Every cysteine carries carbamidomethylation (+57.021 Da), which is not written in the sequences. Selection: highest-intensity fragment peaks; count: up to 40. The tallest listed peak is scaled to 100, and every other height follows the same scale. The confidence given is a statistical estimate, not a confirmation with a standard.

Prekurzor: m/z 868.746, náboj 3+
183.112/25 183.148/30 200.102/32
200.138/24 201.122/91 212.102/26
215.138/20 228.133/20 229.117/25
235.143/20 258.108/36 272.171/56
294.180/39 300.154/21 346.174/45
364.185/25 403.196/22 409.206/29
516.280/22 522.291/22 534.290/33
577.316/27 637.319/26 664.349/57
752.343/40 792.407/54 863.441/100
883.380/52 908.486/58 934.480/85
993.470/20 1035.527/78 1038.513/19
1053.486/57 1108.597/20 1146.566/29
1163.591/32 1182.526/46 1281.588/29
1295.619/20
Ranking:
1. TVLSANMEFMAQVEGLMDDIDFK, 90%
Monoisotopic mass: 2603.1957 Da
Share of listed intensity explained: 33%
Backbone bonds with an ion: 11 of 22
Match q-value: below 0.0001
Source protein: Hypoxia up-regulated protein 1 (HYOU1, A0A671VD86)
Residues: 309-331
Order taken from the database: T1-V2, L3-F9, M10-Q12, G15-L16, F22-K23
Annotation:
* 294.180 = y2
* 409.206 = y3
* 522.291 = y4
* 637.319 = y5
* 752.343 = y6
* 883.380 = y7
* 1053.486 = y9
* 1182.526 = y10
* 1281.588 = y11
* 201.122 = b2
* 993.470 = b9
* 183.112 = b2-18
* 300.154 = int(EGL)

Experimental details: Sample origin: Sparus aurata. Cleavage enzyme: trypsin. Spectra from Q Exactive.